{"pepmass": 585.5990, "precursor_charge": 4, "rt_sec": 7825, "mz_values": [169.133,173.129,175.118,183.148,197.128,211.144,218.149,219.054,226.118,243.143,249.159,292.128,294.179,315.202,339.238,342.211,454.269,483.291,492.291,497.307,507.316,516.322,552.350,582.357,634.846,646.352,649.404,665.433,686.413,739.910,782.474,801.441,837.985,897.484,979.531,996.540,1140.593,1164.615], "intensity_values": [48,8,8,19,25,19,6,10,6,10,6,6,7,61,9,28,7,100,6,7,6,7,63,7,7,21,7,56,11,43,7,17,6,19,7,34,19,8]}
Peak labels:
VP-CO internal: 169.133
PI-CO internal: 183.148
VP internal: 197.128
PI internal: 211.144
y2: 218.149
b2-NH3: 226.118
b2: 243.143
PVP internal: 294.179
y3: 315.202
PLK internal: 339.238
b3: 342.211
y5: 483.291
b5: 552.350
y6: 582.357
y12++: 634.846
b12-NH3++: 649.404
b6: 665.433
y14++: 739.910
y8: 782.474
y16++: 837.985
y11: 1140.593
Top candidate: NKVPIIPVPLKDQDSLVPAPAK
Certainty: 99%
Modifications: none; Monoisotopic mass: 2338.3624 Da; Bonds covered: 12 of 21; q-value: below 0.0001; Neutral mass: 2338.367 Da; Stretches of unproven order: N1-K2, P4-I5, P7-V8, P9-L10, D12-D14, S15-L16, P18-A19, A21-K22

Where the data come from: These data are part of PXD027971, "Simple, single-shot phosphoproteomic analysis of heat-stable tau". Species in the dataset: Macaca mulatta and Rattus norvegicus. Conditions of this sample: material: dorsolateral prefrontal cortex; time: 19.5 years of age; age group: aged, low tau phosphorylation; extract: heat-stable fraction, total lysate (unenriched). Enzyme: trypsin. The mass spectrometer used for acquisition was Q Exactive.